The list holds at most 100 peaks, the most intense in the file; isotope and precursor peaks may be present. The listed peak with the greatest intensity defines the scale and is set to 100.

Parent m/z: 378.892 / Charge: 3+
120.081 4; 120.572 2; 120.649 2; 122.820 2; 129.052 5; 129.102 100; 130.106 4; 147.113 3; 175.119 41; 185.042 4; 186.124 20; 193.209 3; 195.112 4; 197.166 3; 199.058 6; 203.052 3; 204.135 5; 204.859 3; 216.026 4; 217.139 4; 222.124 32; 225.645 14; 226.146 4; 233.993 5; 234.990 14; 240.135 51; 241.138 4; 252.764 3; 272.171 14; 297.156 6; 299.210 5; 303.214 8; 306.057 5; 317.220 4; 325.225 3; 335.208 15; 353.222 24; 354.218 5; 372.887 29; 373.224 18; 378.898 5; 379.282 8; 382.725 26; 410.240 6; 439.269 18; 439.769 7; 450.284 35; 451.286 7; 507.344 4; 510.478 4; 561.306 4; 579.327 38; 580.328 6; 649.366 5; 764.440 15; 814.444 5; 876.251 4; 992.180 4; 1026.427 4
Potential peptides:
1. EKIGKEFKR	99%
Modified residues: none
Formula: C51H87N15O14
Calculated monoisotopic mass: 1133.6557 Da
Matched intensity: 57%
Bonds covered: 7 of 8
Observed mass: 1133.654 Da
Residues whose order the peaks leave open: E1-K2
What each peak is: 120.08 immonium F; 120.57 b2-H2O++; 175.12 y1; 186.12 int GK; 225.65 y3++; 226.15 y3++ M+1; 240.14 b2-H2O; 241.14 b2-H2O M+1; 299.21 int KIG; 303.21 y2; 353.22 b3-H2O; 354.22 y5++; 372.89 parent-H2O+++; 373.22 parent-H2O+++ M+1; 382.73 y6++; 410.24 b4-H2O; 439.27 y7++; 439.77 y7++ M+1; 450.28 y3; 451.29 y3 M+1; 579.33 y4; 580.33 y4 M+1; 764.44 y6; 814.44 b7-H2O

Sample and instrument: The sample was sourced from Homo sapiens. Digestion protease: trypsin. The peptide ions were fragmented by HCD.